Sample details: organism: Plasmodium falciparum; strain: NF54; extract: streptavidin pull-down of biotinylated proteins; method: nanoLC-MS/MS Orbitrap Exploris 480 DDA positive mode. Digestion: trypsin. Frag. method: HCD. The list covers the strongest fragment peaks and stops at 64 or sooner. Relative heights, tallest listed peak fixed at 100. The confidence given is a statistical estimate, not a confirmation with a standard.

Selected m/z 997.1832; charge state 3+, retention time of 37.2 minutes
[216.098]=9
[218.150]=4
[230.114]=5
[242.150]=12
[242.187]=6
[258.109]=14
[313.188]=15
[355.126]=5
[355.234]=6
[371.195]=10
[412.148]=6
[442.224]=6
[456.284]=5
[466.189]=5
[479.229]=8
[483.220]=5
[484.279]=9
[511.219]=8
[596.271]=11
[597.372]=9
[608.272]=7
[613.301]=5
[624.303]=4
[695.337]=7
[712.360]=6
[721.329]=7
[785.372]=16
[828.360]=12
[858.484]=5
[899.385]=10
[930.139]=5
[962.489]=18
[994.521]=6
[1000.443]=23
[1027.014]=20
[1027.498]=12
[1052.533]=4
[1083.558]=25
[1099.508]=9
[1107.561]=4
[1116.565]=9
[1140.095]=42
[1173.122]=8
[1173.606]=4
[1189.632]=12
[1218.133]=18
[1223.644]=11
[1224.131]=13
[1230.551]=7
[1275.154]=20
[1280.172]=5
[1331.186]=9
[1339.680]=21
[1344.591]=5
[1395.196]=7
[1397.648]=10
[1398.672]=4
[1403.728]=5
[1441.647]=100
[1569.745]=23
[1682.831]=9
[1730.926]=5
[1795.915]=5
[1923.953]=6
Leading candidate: TNNTLTIEDSGIGMTKNDLINNLGTIAR
Confidence: 0.90
Molecular formula: C124H213N37O46S
Precursor mass error: +3.1 ppm
Explained intensity: 8%
Bond coverage: 8 of 27
Residues the ladder does not order: T1-N2, N3-T4, E8-D9, S10-I12, G13-I20, N21-R28
Fragment matches: [(216.098, "b2"), (858.484, "y8"), (994.521, "y19^2"), (1107.561, "y21-18^2"), (1116.565, "y21^2"), (1173.122, "y22^2"), (1223.644, "y23^2"), (1280.172, "y24^2"), (1730.926, "y16")]